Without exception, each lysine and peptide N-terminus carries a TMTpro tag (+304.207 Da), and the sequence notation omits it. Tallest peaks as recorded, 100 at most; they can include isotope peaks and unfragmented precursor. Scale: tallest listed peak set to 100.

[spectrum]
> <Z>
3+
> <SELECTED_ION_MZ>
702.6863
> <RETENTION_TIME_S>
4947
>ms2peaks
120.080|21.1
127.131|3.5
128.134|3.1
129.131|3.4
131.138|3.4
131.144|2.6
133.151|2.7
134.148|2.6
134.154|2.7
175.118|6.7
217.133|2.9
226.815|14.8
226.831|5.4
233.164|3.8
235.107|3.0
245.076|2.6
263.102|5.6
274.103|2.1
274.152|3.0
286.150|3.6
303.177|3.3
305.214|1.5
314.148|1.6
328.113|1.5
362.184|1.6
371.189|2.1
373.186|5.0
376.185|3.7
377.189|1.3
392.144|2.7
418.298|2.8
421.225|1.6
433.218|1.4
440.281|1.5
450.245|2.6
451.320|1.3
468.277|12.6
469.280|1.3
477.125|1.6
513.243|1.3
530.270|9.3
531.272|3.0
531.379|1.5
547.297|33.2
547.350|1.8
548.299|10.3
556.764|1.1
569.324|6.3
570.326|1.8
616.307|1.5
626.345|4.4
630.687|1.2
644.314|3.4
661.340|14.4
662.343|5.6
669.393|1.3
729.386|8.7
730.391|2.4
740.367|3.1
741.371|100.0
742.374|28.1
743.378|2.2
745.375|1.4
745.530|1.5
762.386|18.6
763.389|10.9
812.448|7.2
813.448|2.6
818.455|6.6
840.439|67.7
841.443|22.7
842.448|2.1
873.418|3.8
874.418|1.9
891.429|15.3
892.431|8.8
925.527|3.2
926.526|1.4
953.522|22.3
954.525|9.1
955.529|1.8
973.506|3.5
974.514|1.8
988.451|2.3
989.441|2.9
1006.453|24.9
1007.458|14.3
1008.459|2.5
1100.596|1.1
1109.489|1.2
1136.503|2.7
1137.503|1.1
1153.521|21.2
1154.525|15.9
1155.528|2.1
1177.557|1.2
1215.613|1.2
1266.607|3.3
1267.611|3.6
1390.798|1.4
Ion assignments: immonium F = 120.080 | tag reporter = 127.131 | tag reporter = 128.134 | tag reporter = 129.131 | tag reporter = 131.138 | tag reporter = 131.144 | tag reporter = 133.151 | tag reporter = 134.148 | tag reporter = 134.154 | y1 = 175.118 | internal-FD-CO = 235.107 | internal-DE = 245.076 | internal-FD = 263.102 | internal-TGD = 274.103 | y4++ = 274.152 | y2-NH3 = 286.150 | y2 = 303.177 | cleaved tag = 305.214 | y6-NH3++ = 373.186 | internal-LFD = 376.185 | internal-LFD M+1 = 377.189 | internal-FDE = 392.144 | y3-NH3 = 433.218 | a1 = 440.281 | y3 = 450.245 | b1 = 468.277 | b1 M+1 = 469.280 | y13+++ = 513.243 | y4-NH3 = 530.270 | y4-NH3 M+1 = 531.272 | y4 = 547.297 | y4 M+1 = 548.299 | b2 = 569.324 | b2 M+1 = 570.326 | b3 = 626.345 | y5-NH3 = 644.314 | y5 = 661.340 | y5 M+1 = 662.343 | b4 = 741.371 | b4 M+1 = 742.374 | b4 M+2 = 743.378 | y6 = 762.386 | y6 M+1 = 763.389 | a5 = 812.448 | a5 M+1 = 813.448 | b5 = 840.439 | b5 M+1 = 841.443 | b5 M+2 = 842.448 | y7-H2O = 873.418 | y7-H2O M+1 = 874.418 | y7 = 891.429 | y7 M+1 = 892.431 | a6 = 925.527 | a6 M+1 = 926.526 | b6 = 953.522 | b6 M+1 = 954.525 | b6 M+2 = 955.529 | y8-H2O = 988.451 | y8 = 1006.453 | y8 M+1 = 1007.458 | y8 M+2 = 1008.459 | b7 = 1100.596 | y9-NH3 = 1136.503 | y9-NH3 M+1 = 1137.503 | y9 = 1153.521 | y9 M+1 = 1154.525 | y9 M+2 = 1155.528 | b8 = 1215.613 | y10 = 1266.607 | y10 M+1 = 1267.611
Best hit: YTGDVLFDETNPFQR (99%)
Modified residues: only the fixed ones; Chemical formula: C89[13C]7H141N21[15N]2O30; Theoretical neutral mass: 2105.0390 Da; Precursor error: -0.9 ppm; Explained intensity: 88%; Cleavages seen: 14 of 14; Source protein: S-adenosylmethionine decarboxylase proenzyme (speE, Q6MHD4); Residues: 160-174

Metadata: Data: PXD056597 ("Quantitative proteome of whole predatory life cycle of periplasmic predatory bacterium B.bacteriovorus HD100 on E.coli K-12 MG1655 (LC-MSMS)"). Source organism: Bdellovibrio bacteriovorus HD100. Experimental condition: strain: HD100 and K-12 MG1655; material: cell pellet; genotype: wild type; medium: Ca/HEPES buffer. Cleaved with trypsin. Instrument used: Orbitrap Fusion Lumos.